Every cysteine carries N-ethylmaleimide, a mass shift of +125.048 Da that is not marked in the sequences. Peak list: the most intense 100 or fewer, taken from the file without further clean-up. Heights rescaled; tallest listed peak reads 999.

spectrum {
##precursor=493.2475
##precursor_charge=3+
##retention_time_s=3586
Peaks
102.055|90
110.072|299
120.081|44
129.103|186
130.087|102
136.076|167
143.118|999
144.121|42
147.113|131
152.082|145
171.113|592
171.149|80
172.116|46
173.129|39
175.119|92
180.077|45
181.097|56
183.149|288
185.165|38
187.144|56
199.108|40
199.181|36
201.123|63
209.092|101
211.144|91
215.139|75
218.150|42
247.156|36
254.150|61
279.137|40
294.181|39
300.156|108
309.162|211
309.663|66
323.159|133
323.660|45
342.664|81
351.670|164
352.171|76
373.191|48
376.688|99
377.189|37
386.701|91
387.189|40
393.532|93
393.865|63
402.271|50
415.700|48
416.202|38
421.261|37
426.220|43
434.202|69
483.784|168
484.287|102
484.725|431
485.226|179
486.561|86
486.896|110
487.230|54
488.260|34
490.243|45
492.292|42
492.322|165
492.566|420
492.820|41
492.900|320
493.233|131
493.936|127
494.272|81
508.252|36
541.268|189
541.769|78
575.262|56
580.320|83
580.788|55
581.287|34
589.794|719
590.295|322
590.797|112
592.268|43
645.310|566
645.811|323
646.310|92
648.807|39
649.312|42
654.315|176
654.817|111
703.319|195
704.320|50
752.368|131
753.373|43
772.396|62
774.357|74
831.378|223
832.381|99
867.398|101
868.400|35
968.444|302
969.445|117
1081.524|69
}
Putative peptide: AVEPITDGDRNYK
Est. probability: 99%
Could also be: none
PTMs: none; Bond coverage: 8 of 12; Source protein: Relative of woc, isoform C (row, A0A0B4KER0); Observed mass: 1476.721 Da
Peak annotations: 143.118: a(2), 589.794: y(10)^2+, 171.113: b(2), 645.310: y(11)-H2O^2+, 484.725: y(8)^2+, 645.811: y(11)-H2O^2+ 13C, 590.295: y(10)^2+ 13C, 968.444: y(8), 183.149: int. PI-CO, 541.268: y(9)^2+, 129.103: y(1)-H2O, 485.226: y(8)^2+ 13C, 654.315: y(11)^2+, 136.076: imm Y, 147.113: y(1), 752.368: y(6), 969.445: y(8) 13C, 590.797: y(10)^2+ 13C2, 654.817: y(11)^2+ 13C, 300.156: b(3), 130.087: y(1)-NH3, 867.398: y(7), 376.688: y(6)^2+, 393.532: y(10)^3+, 646.310: y(11)-H2O^2+ 13C2, 211.144: int. PI, 102.055: imm E, 580.320: y(4), 541.769: y(9)^2+ 13C, 215.139: int. IT, 434.202: y(7)^2+, 1081.524: y(9), 393.865: y(10)^3+ 13C, 187.144: int. IT-CO, 580.788: y(10)-H2O^2+, 172.116: b(2) 13C, 753.373: y(6) 13C, 144.121: a(2) 13C, 387.189: int. ITDG, 377.189: y(6)^2+ 13C, 868.400: y(7) 13C, 581.287: y(10)-H2O^2+ 13C

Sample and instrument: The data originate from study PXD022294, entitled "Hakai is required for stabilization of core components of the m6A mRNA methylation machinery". Species of origin: Drosophila melanogaster. Sample details: strain: S2R+; material: cells; genotype: control knockdown (lacZ dsRNA). Protein digestion was performed with trypsin. Tandem mass spectra were obtained on Q Exactive Plus by means of HCD fragmentation.